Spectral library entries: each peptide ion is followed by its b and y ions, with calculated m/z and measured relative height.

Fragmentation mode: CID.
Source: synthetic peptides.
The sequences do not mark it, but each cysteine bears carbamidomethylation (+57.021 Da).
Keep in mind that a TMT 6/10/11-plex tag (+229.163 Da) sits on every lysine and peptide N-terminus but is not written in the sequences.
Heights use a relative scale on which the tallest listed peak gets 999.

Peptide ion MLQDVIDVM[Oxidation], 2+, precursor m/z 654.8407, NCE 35
-----
[265.122, 160] = y2
[361.211, 10] = b1
[380.149, 410] = y3
[474.295, 20] = b2
[493.233, 260] = y4
[592.301, 20] = y5
[602.353, 60] = b3
[707.328, 20] = y6
[717.380, 70] = b4
[816.449, 509] = b5
[835.387, 10] = y7
[929.533, 929] = b6
[1044.560, 559] = b7
[1143.628, 999] = b8
-----

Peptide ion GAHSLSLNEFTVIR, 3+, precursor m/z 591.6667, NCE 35
-----
[175.119, 40] = y1
[248.147, 230] = b3^2+
[287.192, 30] = b1
[288.203, 70] = y2
[291.664, 370] = b4^2+
[348.206, 220] = b5^2+
[358.229, 150] = b2
[382.719, 999] = y6^2+
[387.271, 60] = y3
[391.722, 639] = b6^2+
[439.740, 400] = y7^2+
[448.264, 210] = b7^2+
[488.319, 240] = y4
[495.288, 270] = b3
[496.282, 200] = y8^2+
[505.285, 420] = b8^2+
[539.798, 120] = y9^2+
[569.806, 829] = b9^2+
[582.320, 509] = b4
[635.388, 559] = y5
[639.856, 50] = y11^2+
[643.341, 180] = b10^2+
[693.864, 90] = b11^2+
[695.404, 130] = b5
[708.386, 100] = y12^2+
[743.904, 120] = y13^2+
[764.430, 410] = y6
[782.436, 70] = b6
[799.941, 100] = b13^2+
[878.473, 739] = y7
[895.520, 30] = b7
[991.557, 210] = y8
[1078.589, 290] = y9
[1191.673, 10] = y10
[1278.705, 10] = y11
-----

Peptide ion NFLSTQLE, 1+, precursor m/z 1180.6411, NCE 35
-----
[344.213, 172] = b1
[491.282, 655] = b2
[577.283, 138] = y5
[604.366, 723] = b3
[691.398, 517] = b4
[792.445, 413] = b5
[920.504, 999] = b6
[1033.588, 413] = b7
-----

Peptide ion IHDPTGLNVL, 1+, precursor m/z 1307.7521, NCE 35
-----
[480.313, 90] = b2
[595.340, 999] = b3
[713.419, 140] = y7
[793.441, 50] = b5
[828.446, 20] = y8
[850.462, 70] = b6
[963.546, 240] = b7
[965.505, 270] = y9
[1077.589, 330] = b8
[1176.657, 569] = b9
-----

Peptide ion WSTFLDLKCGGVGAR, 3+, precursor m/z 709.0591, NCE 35
-----
[230.137, 50] = y5^2+
[416.250, 50] = b1
[459.267, 10] = y5
[503.282, 20] = b2
[516.289, 30] = y6
[517.292, 30] = y8^2+
[573.834, 999] = y9^2+
[604.329, 30] = b3
[631.348, 60] = y10^2+
[676.320, 100] = y7
[687.890, 160] = y11^2+
[725.429, 80] = b8^2+
[751.398, 30] = b4
[761.424, 30] = y12^2+
[805.444, 30] = b9^2+
[811.948, 20] = y13^2+
[833.955, 20] = b10^2+
[855.464, 140] = y14^2+
[862.466, 70] = b11^2+
[864.482, 30] = b5
[912.000, 80] = b12^2+
[940.511, 90] = b13^2+
[976.029, 170] = b14^2+
[979.509, 330] = b6
[1146.661, 10] = y9
[1261.688, 40] = y10
-----

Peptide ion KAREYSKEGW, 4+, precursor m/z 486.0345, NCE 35
-----
[205.097, 131] = y1
[262.119, 105] = y2
[272.194, 79] = b3^3+
[294.218, 53] = b1^2+
[315.208, 131] = b4^3+
[329.736, 53] = b2^2+
[369.562, 53] = b5^3+
[374.713, 26] = y4^2+
[398.573, 79] = b6^3+
[407.787, 105] = b3^2+
[418.229, 53] = y5^2+
[428.558, 131] = y8^3+
[452.237, 26] = y9^3+
[472.308, 184] = b4^2+
[499.761, 79] = y6^2+
[517.659, 210] = b7^3+
[553.840, 53] = b5^2+
[560.673, 447] = b8^3+
[564.282, 53] = y7^2+
[579.680, 841] = b9^3+
[587.428, 53] = b1
[597.356, 999] = b6^2+
[642.333, 105] = y8^2+
[677.851, 79] = y9^2+
[748.419, 53] = y4
[814.566, 105] = b3
[835.451, 26] = y5
-----

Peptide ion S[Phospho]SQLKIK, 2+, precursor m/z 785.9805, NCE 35
-----
[376.276, 999] = y1
[397.169, 310] = b1
[480.355, 30] = y4^2+
[484.201, 70] = b2
[489.360, 629] = y2
[541.804, 110] = b5^2+
[544.384, 100] = y5^2+
[587.900, 839] = y6^2+
[598.346, 390] = b6^2+
[612.259, 230] = b3
[725.343, 390] = b4
[846.618, 470] = y3
[959.702, 250] = y4
[1082.601, 310] = b5
[1087.760, 190] = y5
[1174.792, 579] = y6
[1195.685, 490] = b6
-----

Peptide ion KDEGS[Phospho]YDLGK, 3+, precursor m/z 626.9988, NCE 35
-----
[294.218, 50] = b1^2+
[351.731, 999] = b2^2+
[376.276, 140] = y1
[416.252, 320] = b3^2+
[433.297, 400] = y2
[444.763, 80] = b4^2+
[524.749, 30] = y7^2+
[528.262, 50] = b5^2+
[546.381, 979] = y3
[587.428, 120] = b1
[609.794, 110] = b6^2+
[646.784, 10] = y9^2+
[661.408, 220] = y4
[667.307, 789] = b7^2+
[702.455, 40] = b2
[723.850, 280] = b8^2+
[752.360, 60] = b9^2+
[824.472, 480] = y5
[831.498, 30] = b3
[991.470, 20] = y6
[1048.491, 20] = y7
[1177.534, 20] = y8
-----

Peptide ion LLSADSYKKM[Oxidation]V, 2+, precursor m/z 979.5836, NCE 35
-----
[343.254, 143] = b1
[456.338, 143] = b2
[615.370, 285] = y6^2+
[729.434, 999] = b5
[847.526, 571] = b9^2+
[921.044, 143] = b10^2+
[1229.733, 428] = y6
-----

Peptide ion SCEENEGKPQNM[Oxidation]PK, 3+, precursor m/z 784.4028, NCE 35
-----
[473.328, 222] = y2
[687.402, 222] = y8^2+
[696.845, 999] = b8^2+
[734.407, 444] = y4
[735.318, 333] = b4
[809.401, 222] = b10^2+
[866.422, 222] = b11^2+
[939.940, 222] = b12^2+
[959.518, 333] = y6
[978.404, 222] = b6
-----

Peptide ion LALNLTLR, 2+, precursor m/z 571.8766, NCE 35
-----
[175.119, 246] = y1
[288.203, 61] = y2
[343.254, 507] = b1
[389.251, 92] = y3
[400.753, 15] = y7^2+
[414.291, 338] = b2
[502.335, 108] = y4
[527.375, 461] = b3
[616.378, 200] = y5
[641.418, 676] = b4
[729.462, 353] = y6
[754.502, 476] = b5
[800.499, 999] = y7
[855.550, 538] = b6
[968.634, 323] = b7
-----

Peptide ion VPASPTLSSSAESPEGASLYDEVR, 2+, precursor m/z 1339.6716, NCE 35
-----
[403.230, 291] = y3
[426.291, 54] = b2
[497.328, 182] = b3
[518.257, 91] = y4
[584.361, 454] = b4
[661.815, 18] = y12^2+
[681.320, 145] = y5
[782.461, 145] = b6
[794.404, 164] = y6
[881.436, 472] = y7
[895.545, 236] = b7
[948.945, 36] = y18^2+
[952.473, 164] = y8
[982.577, 200] = b8
[1009.495, 999] = y9
[1047.995, 36] = y20^2+
[1069.609, 91] = b9
[1138.537, 182] = y10
[1156.641, 145] = b10
[1227.678, 218] = b11
[1235.590, 981] = y11
[1322.622, 854] = y12
[1356.721, 363] = b12
[1443.753, 272] = b13
[1451.665, 218] = y13
[1522.702, 200] = y14
[1609.734, 182] = y15
[1669.848, 218] = b15
[1696.766, 254] = y16
[1783.798, 345] = y17
[1797.907, 54] = b17
[1896.882, 91] = y18
[1997.930, 54] = y19
-----